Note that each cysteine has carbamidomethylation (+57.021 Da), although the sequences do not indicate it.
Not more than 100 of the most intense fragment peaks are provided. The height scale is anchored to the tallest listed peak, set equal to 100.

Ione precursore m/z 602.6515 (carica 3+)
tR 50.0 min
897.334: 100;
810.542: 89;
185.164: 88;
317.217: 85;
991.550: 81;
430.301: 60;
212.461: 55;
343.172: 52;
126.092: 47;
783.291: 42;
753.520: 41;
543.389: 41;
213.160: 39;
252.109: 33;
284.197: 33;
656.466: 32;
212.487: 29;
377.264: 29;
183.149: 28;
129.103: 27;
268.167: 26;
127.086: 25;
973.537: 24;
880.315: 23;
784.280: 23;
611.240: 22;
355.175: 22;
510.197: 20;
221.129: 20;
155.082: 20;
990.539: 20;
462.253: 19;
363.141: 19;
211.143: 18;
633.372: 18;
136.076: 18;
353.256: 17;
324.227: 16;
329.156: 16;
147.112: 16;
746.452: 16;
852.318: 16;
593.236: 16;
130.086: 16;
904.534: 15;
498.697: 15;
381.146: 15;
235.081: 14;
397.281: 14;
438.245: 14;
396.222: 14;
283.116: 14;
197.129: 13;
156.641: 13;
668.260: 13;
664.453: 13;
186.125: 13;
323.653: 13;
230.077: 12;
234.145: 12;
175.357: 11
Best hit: HNEETGDNVGPLIIK(ac)K
Confidence: 99%
Mods: acetylation on K15; Chemical formula: C78H128N22O27; Calculated mass: 1804.9319 Da; Cleavages seen: 14 of 15; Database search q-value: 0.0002; Source protein: CDGSH iron-sulfur domain-containing protein 1 (Cisd1, Q91WS0); Organism: Mus musculus; Precursor neutral mass: 1804.933 Da
Peak annotations:
147.112  y1
317.217  y2
430.301  y3
543.389  y4
656.466  y5
753.520  y6
377.264  y6++
810.542  y7
252.109  b2
381.146  b3
510.197  b4
611.240  b5
668.260  b6
783.291  b7
897.334  b8
498.697  b9++
129.103  y1-H2O
130.086  y1-NH3
235.081  b2-NH3
363.141  b3-H2O
127.086  int(GP-CO)
155.082  int(GP)
183.149  int(PL-CO)
211.143  int(PL)
230.077  int(DN)
268.167  int(GPL)
284.197  int(IK(ac))
324.227  int(PLI)
397.281  int(IIK(ac))
126.092  imm. K(ac)-NH3

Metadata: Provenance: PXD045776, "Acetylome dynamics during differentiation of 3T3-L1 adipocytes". The sample comes from Mus musculus. Peptides were produced with trypsin as the protease. Instrument used: Q Exactive HF.